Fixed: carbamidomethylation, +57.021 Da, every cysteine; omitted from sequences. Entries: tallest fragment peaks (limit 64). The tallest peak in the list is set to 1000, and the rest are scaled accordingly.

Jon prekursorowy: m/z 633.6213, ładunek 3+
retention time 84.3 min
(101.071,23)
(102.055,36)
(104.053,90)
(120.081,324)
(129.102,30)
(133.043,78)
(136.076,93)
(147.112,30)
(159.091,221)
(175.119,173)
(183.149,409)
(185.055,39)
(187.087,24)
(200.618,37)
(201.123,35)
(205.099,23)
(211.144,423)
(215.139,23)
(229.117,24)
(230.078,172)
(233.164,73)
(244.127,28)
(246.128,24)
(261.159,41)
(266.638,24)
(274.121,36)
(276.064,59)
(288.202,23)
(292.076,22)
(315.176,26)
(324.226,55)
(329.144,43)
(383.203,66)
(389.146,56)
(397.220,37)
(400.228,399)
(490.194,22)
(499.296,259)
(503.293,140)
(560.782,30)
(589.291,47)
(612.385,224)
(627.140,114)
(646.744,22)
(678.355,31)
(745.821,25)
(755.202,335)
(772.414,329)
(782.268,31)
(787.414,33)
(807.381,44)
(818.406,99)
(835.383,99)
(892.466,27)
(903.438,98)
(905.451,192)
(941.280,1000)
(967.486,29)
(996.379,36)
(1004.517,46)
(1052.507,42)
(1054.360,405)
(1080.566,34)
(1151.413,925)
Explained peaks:
  175.119 y1
  400.228 y3
  200.618 y3++
  499.296 y4
  612.385 y5
  772.414 y6
  903.438 y7
  1004.517 y8
  276.064 b2
  389.146 b3
  782.268 b6
  996.379 b8
  383.203 y3-NH3
  133.043 a1
  101.071 Q immonium
  104.053 M immonium
  136.076 Y immonium
Ranked matches: {"CDLYDDLTMCIVPQR": "99%"}
Precursor mass error: +2.5 ppm
Backbone bonds with an ion: 10 of 14
Protein: MIP05510p (CG12973, Q9VP43)
Neutral mass: 1897.842 Da

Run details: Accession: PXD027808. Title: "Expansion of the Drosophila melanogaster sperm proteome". The sample was obtained from Drosophila melanogaster. Sample details: strain: w1118; material: sperm from seminal vesicles; time: 7 days old; medium: cornmeal medium. Cleavage enzyme: trypsin. For these measurements the instrument was Q Exactive.